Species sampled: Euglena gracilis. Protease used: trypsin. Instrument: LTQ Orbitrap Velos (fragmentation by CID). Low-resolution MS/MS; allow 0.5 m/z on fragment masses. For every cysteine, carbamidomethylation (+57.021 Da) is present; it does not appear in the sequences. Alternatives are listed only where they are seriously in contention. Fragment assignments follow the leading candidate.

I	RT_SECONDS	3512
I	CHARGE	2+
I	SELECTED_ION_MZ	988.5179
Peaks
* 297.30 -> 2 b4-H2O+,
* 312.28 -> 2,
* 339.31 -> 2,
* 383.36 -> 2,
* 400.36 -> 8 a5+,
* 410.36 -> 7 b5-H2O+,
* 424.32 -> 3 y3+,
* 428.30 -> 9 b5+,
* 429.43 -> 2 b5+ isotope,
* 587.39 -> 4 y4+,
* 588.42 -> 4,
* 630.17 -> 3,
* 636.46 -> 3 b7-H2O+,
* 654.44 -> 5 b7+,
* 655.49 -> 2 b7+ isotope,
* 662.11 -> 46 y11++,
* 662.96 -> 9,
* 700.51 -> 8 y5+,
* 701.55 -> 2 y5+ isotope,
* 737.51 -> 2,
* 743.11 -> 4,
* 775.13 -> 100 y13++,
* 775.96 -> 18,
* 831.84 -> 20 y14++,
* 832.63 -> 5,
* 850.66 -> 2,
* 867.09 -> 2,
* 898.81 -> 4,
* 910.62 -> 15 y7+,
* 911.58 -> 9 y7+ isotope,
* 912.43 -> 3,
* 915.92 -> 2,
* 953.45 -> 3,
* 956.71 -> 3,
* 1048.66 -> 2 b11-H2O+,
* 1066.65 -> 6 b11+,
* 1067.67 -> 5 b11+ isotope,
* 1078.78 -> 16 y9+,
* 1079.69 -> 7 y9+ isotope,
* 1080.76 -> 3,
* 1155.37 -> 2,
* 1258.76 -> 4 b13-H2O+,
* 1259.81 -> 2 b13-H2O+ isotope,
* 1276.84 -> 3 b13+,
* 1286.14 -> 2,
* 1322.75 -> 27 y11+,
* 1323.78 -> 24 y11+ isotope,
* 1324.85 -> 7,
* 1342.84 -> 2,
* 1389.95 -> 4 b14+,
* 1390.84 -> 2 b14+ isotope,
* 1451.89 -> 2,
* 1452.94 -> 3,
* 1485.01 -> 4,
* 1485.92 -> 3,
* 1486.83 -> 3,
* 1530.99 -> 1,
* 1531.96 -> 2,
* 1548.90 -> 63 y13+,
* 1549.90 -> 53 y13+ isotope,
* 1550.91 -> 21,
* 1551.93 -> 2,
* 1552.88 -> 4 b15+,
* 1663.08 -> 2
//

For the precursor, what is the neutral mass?
1975.021 Da = 2 × (m/z − 1.00728).

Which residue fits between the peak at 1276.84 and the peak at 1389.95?
That is a gap of 113.11, so it matches leucine or isoleucine (L/I) (residue mass 113.08).

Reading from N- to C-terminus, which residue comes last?
Lysine (K).

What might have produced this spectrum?
AATALPEPM(+15.99)PAPILYNYK, 0.99

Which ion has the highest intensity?
The ion observed at m/z 775.13 is y13++. It represents the last 13 residues (PEPMPAPILYNYK), charge 2+.